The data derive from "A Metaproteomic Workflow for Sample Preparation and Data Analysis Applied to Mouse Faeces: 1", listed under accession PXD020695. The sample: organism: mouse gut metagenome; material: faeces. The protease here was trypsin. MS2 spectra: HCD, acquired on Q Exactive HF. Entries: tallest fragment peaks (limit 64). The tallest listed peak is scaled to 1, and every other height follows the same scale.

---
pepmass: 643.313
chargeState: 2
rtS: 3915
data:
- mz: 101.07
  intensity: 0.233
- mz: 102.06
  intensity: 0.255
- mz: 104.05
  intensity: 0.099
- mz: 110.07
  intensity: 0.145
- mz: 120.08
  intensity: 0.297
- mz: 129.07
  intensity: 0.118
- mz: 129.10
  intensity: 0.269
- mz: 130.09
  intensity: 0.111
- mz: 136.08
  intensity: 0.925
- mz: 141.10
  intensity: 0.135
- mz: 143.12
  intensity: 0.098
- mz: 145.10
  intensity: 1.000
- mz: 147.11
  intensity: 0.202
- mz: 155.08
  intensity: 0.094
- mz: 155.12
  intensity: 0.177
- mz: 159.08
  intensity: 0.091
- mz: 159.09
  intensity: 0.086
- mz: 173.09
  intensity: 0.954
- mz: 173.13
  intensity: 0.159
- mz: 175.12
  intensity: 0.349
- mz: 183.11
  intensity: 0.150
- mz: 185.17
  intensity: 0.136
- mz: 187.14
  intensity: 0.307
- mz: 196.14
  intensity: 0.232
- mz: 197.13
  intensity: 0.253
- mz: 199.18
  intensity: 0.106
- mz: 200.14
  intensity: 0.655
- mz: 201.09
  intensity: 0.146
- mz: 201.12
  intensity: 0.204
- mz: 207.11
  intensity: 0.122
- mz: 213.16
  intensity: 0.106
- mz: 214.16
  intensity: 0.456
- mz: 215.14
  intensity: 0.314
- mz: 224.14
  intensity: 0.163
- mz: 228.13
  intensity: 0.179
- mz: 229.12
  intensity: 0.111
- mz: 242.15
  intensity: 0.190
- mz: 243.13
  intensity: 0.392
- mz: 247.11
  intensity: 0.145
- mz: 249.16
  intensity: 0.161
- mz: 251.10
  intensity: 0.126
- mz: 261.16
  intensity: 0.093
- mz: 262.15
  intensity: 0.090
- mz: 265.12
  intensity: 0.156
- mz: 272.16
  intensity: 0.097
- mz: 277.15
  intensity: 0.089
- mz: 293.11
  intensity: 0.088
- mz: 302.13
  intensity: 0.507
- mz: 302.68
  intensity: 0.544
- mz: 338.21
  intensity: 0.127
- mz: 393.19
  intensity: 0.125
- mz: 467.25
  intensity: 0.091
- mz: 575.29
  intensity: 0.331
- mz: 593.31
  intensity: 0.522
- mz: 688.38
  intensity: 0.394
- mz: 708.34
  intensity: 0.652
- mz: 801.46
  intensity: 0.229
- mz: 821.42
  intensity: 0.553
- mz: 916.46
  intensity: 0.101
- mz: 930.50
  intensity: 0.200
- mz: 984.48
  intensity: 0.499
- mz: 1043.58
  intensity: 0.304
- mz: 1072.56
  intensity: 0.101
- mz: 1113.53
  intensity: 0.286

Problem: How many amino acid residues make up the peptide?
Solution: Residues: 11.

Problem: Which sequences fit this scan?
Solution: TAEYLDSIMSR [0.99]

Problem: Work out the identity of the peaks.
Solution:
- y1, 175.12
- y2, 262.15
- y3, 393.19
- y5, 593.31
- y6, 708.34
- y7, 821.42
- y8, 984.48
- y9, 1113.53
- b2, 173.09
- b3, 302.13
- b2-H2O, 155.08
- a2, 145.10
- internal SI-CO, 173.13
- internal SI-H2O, 183.11
- internal AE, 201.09
- internal SI, 201.12
- internal LD, 229.12
- internal YL-CO, 249.16
- internal EY-CO, 265.12
- internal YL, 277.15
- internal EY, 293.11
- imm(E), 102.06
- imm(M), 104.05
- imm(Y), 136.08

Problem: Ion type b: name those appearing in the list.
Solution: b2 and b3.

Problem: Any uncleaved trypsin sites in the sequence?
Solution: Missed sites: 0.

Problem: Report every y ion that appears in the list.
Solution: y1, y2, y3, y5, y6, y7, y8 and y9.